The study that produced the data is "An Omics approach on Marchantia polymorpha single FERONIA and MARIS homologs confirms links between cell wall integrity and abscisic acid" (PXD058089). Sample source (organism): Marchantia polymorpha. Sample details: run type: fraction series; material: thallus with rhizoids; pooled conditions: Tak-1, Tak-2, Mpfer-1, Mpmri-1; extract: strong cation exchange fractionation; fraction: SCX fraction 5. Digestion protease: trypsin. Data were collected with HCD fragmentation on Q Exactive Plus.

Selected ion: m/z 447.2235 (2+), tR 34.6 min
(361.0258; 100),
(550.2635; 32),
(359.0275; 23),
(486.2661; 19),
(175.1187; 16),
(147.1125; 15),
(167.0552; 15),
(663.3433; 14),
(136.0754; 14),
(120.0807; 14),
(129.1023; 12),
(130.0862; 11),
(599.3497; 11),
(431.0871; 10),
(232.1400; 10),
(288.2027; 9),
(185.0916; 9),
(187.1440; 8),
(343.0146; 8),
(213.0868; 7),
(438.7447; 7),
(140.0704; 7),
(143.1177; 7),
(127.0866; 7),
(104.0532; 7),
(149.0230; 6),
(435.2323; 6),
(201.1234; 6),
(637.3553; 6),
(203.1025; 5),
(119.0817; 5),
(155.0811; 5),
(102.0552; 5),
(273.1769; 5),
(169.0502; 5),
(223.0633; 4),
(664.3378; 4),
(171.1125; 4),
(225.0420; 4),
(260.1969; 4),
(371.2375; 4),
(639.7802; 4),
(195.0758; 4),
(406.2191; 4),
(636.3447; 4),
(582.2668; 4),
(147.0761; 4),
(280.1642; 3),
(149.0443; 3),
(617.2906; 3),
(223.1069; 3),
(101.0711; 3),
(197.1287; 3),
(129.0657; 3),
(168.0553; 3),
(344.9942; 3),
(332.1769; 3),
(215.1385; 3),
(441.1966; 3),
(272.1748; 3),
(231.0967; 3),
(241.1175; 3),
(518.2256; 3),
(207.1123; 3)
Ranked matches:
- ETLDM[Oxidation]LR: probable
- ETIDM[Oxidation]LR: unlikely
The sequence fits with Ile and with Leu.
PTMs: oxidation on M5; Chemical formula: C36H64N10O14S; Error: +0.0 ppm; Explained intensity: 26%; Measured neutral mass: 892.432 Da; Residues the ladder does not order: E1-T2
Labelled peaks (first sequence):
102.0552: a(1)
104.0532: imm(M)
175.1187: y(1)
203.1025: a(2)
213.0868: b(2)-H2O
231.0967: b(2)
288.2027: y(2)
332.1769: y(5)++
371.2375: y(3)-CH4SO
435.2323: y(3)
441.1966: b(4)-H2O
486.2661: y(4)-CH4SO
550.2635: y(4)
599.3497: y(5)-CH4SO
663.3433: y(5)